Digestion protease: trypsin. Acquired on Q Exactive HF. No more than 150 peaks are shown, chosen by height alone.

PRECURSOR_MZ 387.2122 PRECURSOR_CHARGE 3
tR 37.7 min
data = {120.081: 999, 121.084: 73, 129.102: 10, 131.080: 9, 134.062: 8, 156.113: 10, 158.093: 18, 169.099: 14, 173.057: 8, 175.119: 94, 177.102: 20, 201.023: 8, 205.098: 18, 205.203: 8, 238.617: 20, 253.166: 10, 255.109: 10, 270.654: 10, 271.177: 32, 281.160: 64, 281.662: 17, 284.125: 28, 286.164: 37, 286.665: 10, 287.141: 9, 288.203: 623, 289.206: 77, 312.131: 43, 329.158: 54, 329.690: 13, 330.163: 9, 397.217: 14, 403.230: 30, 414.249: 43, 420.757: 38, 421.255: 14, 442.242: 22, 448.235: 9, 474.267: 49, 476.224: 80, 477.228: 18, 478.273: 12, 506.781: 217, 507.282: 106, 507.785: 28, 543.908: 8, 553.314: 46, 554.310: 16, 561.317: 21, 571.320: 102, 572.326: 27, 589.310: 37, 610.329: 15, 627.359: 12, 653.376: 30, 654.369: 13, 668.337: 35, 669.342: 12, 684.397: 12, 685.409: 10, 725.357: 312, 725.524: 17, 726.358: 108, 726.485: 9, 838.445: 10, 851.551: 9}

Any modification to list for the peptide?
No, none.

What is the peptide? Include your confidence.
FGDRIPADIR
How sure: 99%
Close rivals: nothing close

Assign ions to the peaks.
120.081 [imm(F)]; 288.203 [y2]; 506.781 [y9²⁺]; 507.282 [y9²⁺ 13C]; 571.320 [y5]; 175.119 [y1]; 476.224 [b4]; 289.206 [y2 13C]; 121.084 [imm(F) 13C]; 329.158 [internal GDR]; 474.267 [y4]; 553.314 [y5-H2O]; 420.757 [y7²⁺]; 286.164 [y5²⁺]; 589.310 [b5]; 271.177 [y2-NH3]; 403.230 [y3]; 284.125 [internal PAD]; 507.785 [y9²⁺ 13C2]; 572.326 [y5 13C]; 442.242 [internal GDRI]; 561.317 [a5]; 177.102 [a2]; 238.617 [b4²⁺]; 205.098 [b2]; 477.228 [b4 13C]; 158.093 [y1-NH3]; 169.099 [internal PA]; 684.397 [y6]; 478.273 [y8²⁺]; 286.665 [y5²⁺ 13C]; 330.163 [internal GDR 13C]; 173.057 [internal GD]

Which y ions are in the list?
y1, y2, y3, y4, y5, y6, y7, y8 and y9.